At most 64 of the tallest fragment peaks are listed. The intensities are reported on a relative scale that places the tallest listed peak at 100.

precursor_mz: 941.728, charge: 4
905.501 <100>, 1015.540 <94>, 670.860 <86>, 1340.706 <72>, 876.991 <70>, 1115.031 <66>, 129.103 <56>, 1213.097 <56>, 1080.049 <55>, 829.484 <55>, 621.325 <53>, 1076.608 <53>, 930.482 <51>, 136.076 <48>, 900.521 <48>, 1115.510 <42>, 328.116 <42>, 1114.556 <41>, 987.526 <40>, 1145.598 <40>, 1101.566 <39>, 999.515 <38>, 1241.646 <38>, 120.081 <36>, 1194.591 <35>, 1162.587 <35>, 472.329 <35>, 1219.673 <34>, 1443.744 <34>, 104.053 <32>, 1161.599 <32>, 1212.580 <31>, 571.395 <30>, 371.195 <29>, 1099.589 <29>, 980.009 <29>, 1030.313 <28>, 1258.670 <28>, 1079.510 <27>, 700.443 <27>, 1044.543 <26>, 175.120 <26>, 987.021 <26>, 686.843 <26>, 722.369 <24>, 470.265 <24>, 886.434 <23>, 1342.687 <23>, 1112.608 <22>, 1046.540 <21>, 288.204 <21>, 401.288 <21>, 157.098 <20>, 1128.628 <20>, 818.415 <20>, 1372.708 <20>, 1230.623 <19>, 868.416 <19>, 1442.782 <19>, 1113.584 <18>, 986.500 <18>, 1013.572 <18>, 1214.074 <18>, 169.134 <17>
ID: GVVDVMADKALMFGENGAVTEAPVPDDLAEEVAILR plus a sodium ion in place of a proton (+21.982 Da), site not determined (0.90)
Protein: Elongation factor G (DVU_0881, Q72DP8) | Residues: 172-207 | Precursor neutral mass: 3762.883 Da
Marked peaks: [(104.05, "Imm-M"), (120.08, "Imm-F"), (129.10, "a2"), (157.10, "b2"), (175.12, "y1"), (288.20, "y2"), (328.12, "int PDD"), (371.20, "b4"), (401.29, "y3"), (470.27, "b5"), (472.33, "y4"), (571.40, "y5"), (670.86, "y12++"), (700.44, "y6"), (829.48, "y7"), (900.52, "y8"), (930.48, "y17++"), (980.01, "y18++"), (986.50, "b10"), (1015.54, "y19++"), (1099.59, "b11"), (1128.63, "y10"), (1212.58, "b24++"), (1230.62, "b12"), (1340.71, "y12")]

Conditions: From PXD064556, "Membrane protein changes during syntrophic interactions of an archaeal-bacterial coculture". The study covers Nitratidesulfovibrio vulgaris str. Hildenborough and Methanococcus maripaludis S2. The digest was prepared with trypsin. Tandem mass spectra were obtained on Orbitrap Exploris 480 by means of HCD fragmentation.